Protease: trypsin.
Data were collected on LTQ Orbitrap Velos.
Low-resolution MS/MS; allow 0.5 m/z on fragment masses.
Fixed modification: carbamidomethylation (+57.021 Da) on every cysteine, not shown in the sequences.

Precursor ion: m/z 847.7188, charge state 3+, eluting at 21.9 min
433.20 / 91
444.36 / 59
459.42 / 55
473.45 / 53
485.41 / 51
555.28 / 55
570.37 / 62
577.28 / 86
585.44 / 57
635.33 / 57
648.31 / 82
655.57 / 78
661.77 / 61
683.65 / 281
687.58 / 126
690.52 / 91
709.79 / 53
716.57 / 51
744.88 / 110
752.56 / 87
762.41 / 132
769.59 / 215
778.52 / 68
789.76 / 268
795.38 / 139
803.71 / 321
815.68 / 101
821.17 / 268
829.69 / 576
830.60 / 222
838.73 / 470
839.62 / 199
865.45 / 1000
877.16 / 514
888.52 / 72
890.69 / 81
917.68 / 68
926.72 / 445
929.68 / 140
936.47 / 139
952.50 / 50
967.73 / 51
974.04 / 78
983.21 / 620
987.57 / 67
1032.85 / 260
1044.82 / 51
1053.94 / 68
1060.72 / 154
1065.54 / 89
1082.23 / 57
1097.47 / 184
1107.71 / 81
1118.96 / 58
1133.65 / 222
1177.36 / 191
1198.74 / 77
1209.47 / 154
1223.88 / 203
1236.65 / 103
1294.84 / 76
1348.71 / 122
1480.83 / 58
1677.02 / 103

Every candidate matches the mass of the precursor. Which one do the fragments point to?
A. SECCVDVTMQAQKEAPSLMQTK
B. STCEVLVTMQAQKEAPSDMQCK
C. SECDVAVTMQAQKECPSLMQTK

B, which is STCEVLVTMQAQKEAPSDMQCK. Count of matched b and y ions: 3 for A, 20 for B and 4 for C.

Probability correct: 99%
Interpreted peaks: 865.45 (y7) | 983.21 (y17^2+) | 877.16 (y15^2+) | 838.73 (b15^2+) | 926.72 (y16^2+) | 803.71 (b14^2+) | 1032.85 (y18^2+) | 1177.36 (y20^2+) | 1097.47 (y19^2+) | 936.47 (y8) | 1348.71 (b12) | 1677.02 (b15) | 433.20 (y7^2+) | 690.52 (b6) | 1065.54 (y9) | 577.28 (b5) | 890.69 (b8) | 974.04 (y17-H2O^2+) | 917.68 (y16-H2O^2+) | 1053.94 (b19^2+) | 661.77 (y11^2+)